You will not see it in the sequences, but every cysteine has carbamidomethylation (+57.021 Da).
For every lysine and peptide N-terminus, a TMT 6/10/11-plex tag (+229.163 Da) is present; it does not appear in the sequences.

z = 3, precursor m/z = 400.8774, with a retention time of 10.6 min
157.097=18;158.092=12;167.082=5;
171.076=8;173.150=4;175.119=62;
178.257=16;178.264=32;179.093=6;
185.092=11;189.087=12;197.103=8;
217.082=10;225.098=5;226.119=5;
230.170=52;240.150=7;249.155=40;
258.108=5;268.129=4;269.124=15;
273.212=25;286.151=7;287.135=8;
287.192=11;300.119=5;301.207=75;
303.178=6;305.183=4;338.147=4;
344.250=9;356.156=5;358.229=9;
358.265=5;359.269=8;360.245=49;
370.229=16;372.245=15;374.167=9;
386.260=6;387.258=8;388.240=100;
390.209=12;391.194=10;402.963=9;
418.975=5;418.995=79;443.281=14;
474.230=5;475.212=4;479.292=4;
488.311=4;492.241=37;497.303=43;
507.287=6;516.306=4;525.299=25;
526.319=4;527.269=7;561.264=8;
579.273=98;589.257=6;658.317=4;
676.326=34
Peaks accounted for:
  175.119 y1
  391.194 y3
  492.241 y4
  579.273 y5
  676.326 y6
  301.207 b1
  388.240 b2
  525.299 b3
  158.092 y1-NH3
  286.151 y2-H2O
  287.135 y2-NH3
  374.167 y3-NH3
  474.230 y4-H2O
  475.212 y4-NH3
  561.264 y5-H2O
  658.317 y6-H2O
  370.229 b2-H2O
  507.287 b3-H2O
  273.212 a1
  360.245 a2
  497.303 a3
  157.097 int PS-CO
  167.082 int PS-H2O
  171.076 int ST-H2O
  185.092 int PS
  189.087 int ST
  197.103 int SH-CO
  217.082 int SE
  225.098 int SH
  230.170 intact tag
Peptide call: ASHPSTSER (0.99)
PTMs: only the fixed ones
Monoisotopic mass: 1199.6098 Da
Mass error: +0.5 ppm
Share of listed intensity explained: 67%
Bonds covered: 7 of 8
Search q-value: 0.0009
Order not fixed by the main ion series: S7-E8

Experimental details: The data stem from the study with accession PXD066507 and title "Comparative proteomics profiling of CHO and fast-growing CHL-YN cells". Species of origin: Cricetulus griseus. The sample: tmt channels: CHO-K1-IgG cells, CHL-YN-IgG cells, lung tissue (triplicates); fraction: 23. Digestion was done with trypsin. The measurements used Orbitrap Fusion Lumos as the mass spectrometer and HCD for fragmentation.